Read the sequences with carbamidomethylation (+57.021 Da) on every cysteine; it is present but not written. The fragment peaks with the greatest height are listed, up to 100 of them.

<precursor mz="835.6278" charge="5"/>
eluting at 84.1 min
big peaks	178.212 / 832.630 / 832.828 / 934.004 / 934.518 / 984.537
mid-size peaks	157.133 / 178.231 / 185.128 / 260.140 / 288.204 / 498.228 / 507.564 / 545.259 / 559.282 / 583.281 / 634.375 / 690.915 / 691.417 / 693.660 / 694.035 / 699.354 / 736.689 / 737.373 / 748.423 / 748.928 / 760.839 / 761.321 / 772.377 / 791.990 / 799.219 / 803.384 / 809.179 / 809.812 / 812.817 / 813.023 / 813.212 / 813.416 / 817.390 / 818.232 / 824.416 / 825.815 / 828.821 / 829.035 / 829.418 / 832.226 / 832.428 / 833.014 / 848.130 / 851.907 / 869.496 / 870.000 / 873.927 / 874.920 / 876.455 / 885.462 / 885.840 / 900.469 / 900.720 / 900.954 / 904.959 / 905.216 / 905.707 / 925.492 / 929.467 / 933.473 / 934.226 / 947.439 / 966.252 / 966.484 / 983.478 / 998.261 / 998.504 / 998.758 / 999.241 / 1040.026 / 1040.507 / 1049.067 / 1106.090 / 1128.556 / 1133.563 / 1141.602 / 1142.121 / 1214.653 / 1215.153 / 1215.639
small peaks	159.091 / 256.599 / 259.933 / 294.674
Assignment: AIMKDPDDHTVCHLLFANQTEK(+114.04)DILLRPELEELR
Match probability: 90%
Chemical formula: C181H293N51O58S2
Monoisotopic mass: 4173.0987 Da
Error: +0.9 ppm
Matched intensity: 38%
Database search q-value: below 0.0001
Source protein: NADH-cytochrome b5 reductase 3 (CYB5R3, P00387)
Residues: 193-226
Species: Homo sapiens
Observed mass: 4173.103 Da
Matched peaks: 984.537 [y15++], 934.004 [y14++], 832.630 [prec-NH3^5 2nd isotope], 832.828 [prec-NH3^5 3rd isotope], 832.226 [prec-NH3^5], 832.428 [prec-NH3^5 isotope], 691.417 [y11++ isotope], 1215.153 [y19++ isotope], 870.000 [y13++ isotope], 748.928 [y12++ isotope], 690.915 [y11++], 869.496 [y13++], 760.839 [b13++], 559.282 [b5], 748.423 [y12++], 873.927 [b15++], 157.133 [a2], 288.204 [y2], 1214.653 [y19++], 925.492 [y14-NH3++], 185.128 [b2], 947.439 [b16++], 507.564 [b13+++], 634.375 [y10++], 885.462 [y7], 817.390 [b14++], 545.259 [b14+++], 693.660 [b18+++]

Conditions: The biological source of the sample is Homo sapiens. Experimental condition: strain: HEK293T; material: cells; genotype: mysterin RING finger and RZ finger mutant (H4014N/H4509A) overexpression; extract: K-ε-GG ubiquitin remnant peptide enrichment. The digest was prepared with trypsin. Instrument: Orbitrap Fusion Lumos (fragmentation by HCD).